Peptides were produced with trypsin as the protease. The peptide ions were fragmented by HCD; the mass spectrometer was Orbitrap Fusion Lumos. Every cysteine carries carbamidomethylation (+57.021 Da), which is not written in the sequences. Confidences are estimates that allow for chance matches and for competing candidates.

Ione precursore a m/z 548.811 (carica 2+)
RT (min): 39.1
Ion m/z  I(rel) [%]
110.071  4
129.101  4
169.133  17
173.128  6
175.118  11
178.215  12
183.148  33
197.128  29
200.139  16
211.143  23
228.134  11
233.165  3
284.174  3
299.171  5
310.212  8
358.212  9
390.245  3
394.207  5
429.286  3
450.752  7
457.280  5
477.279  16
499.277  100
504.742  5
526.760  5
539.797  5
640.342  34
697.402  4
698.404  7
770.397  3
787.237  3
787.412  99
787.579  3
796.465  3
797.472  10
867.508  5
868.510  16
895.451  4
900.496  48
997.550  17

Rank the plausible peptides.
#1 VPIFYSSKR, probability 99%

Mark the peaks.
| m/z | ion |
|---|---|
| 175.118 | y(1) |
| 390.245 | y(3) |
| 477.279 | y(4) |
| 640.342 | y(5) |
| 787.412 | y(6) |
| 394.207 | y(6)²⁺ |
| 900.496 | y(7) |
| 450.752 | y(7)²⁺ |
| 997.550 | y(8) |
| 499.277 | y(8)²⁺ |
| 197.128 | b(2) |
| 310.212 | b(3) |
| 457.280 | b(4) |
| 169.133 | a(2) |
| 429.286 | a(4) |
| 183.148 | int(PI-CO) |
| 211.143 | int(PI) |
| 358.212 | int(PIF) |
Likely also present: NLAVSQVVHK/2 at m/z 547.82, with b(2) 228.134, y(2) 284.174, b(3) 299.171, y(6) 697.402, y(7) 796.465, y(8) 867.508